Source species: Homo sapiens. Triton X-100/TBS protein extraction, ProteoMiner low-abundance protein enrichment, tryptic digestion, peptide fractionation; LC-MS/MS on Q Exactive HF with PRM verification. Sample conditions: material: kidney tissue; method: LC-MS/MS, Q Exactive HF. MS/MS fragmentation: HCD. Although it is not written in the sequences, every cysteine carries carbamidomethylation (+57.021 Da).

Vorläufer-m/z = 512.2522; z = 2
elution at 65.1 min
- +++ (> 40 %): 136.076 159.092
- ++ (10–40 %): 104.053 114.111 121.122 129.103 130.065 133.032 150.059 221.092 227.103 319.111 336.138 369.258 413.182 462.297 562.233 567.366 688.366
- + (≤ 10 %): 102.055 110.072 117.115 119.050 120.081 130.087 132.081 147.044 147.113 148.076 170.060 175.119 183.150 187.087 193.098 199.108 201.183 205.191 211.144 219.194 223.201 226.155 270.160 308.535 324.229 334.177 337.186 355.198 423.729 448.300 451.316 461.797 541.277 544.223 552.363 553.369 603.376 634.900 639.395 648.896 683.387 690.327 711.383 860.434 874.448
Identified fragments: 150.059 -> y1 +M; 336.138 -> y2 +W; 562.233 -> y4 +PE; 690.327 -> y5 +K; 860.434 -> y7 +GI; 221.092 -> b2 +YG; 334.177 -> b3 +I; 688.366 -> b6 +KPE; 874.448 -> b7 +W; 544.223 -> y4-H2O; 193.098 -> a2; 199.108 -> int. PE-CO; 226.155 -> int. KP; 227.103 -> int. PE; 337.186 -> int. KPE-H2O; 355.198 -> int. KPE; 413.182 -> int. PEW; 541.277 -> int. KPEW; 102.055 -> Imm-E; 104.053 -> Imm-M; 136.076 -> Imm-Y; 159.092 -> Imm-W
Leading candidate: YGIKPEWM
Certainty: 0.99
Modified residues: none | Chemical formula: C49H70N10O12S | Calculated mass: 1022.4895 Da | Precursor error: +0.3 ppm | Bond coverage: 6 of 7 | Neutral mass: 1022.490 Da | Order not fixed by the main ion series: P5-E6